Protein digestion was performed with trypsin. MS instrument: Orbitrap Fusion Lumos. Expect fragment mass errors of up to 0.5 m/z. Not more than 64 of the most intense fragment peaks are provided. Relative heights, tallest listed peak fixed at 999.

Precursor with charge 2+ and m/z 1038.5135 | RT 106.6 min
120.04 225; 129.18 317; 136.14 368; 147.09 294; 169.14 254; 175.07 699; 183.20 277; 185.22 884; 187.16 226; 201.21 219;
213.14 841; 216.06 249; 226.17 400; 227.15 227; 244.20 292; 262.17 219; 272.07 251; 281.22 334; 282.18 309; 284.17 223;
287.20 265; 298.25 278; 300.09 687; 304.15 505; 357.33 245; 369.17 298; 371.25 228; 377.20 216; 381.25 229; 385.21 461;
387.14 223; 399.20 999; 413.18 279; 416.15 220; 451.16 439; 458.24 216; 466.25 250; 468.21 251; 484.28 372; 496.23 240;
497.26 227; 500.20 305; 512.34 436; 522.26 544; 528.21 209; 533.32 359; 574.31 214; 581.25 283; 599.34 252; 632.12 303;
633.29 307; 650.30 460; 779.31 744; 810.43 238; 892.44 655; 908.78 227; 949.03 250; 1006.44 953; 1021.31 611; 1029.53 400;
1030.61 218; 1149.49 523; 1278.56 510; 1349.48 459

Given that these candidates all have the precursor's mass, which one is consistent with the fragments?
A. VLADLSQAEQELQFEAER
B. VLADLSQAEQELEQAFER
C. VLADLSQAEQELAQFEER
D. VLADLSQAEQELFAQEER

Best fit: B
Tally of matched b and y ions: 13 for A, 16 for B, 13 for C and 14 for D.

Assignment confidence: almost certain
Ions assigned: 175.07 y1 +R, 304.15 y2 +E, 451.16 y3 +F, 522.26 y4 +A, 650.30 y5 +Q, 779.31 y6 +E, 892.44 y7 +L, 1021.31 y8 +E, 1149.49 y9 +Q, 1278.56 y10 +E, 1349.48 y11 +A, 213.14 b2 +VL, 284.17 b3 +A, 399.20 b4 +D, 512.34 b5 +L, 599.34 b6 +S, 287.20 y2-17, 633.29 y5-17, 381.25 b4-18, 581.25 b6-18, 185.22 a2, 371.25 a4, 484.28 a5, 1029.53 precursor-18(2+), 120.04 immonium F